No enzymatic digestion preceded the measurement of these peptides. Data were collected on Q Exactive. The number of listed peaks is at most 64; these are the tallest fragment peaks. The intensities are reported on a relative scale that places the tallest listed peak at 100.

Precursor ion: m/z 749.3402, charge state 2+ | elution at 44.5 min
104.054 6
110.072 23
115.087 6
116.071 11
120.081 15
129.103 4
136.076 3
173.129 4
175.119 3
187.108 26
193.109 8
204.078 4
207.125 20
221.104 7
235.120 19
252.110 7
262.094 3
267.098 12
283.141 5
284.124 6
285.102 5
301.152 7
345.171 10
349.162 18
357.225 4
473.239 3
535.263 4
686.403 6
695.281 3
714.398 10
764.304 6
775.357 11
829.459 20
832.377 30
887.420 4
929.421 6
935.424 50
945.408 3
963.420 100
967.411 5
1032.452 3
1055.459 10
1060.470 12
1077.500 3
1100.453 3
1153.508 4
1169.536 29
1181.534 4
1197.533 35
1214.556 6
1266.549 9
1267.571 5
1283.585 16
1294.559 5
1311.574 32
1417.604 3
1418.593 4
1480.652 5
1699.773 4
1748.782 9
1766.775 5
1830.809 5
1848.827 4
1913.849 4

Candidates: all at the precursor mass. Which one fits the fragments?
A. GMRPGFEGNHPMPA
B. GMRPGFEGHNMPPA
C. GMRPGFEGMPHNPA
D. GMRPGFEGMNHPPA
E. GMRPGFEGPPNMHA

C. Matched b and y ions per candidate: 6 for A, 6 for B, 11 for C, 8 for D and 5 for E.

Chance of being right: 0.99
Peaks accounted for: 104.054 is imm M | 110.072 is imm H | 120.081 is imm F | 187.108 is y2 | 207.125 is internal PH-CO | 235.120 is internal PH | 252.110 is internal HN | 283.141 is y3-H2O | 284.124 is y3-NH3 | 301.152 is y3 | 345.171 is b3 | 349.162 is internal PHN | 535.263 is y5 | 775.357 is b7 | 832.377 is b8 | 935.424 is a9 | 945.408 is b9-H2O | 963.420 is b9 | 1060.470 is b10 | 1153.508 is y11 | 1169.536 is a11 | 1197.533 is b11 | 1283.585 is a12 | 1294.559 is b12-NH3 | 1311.574 is b12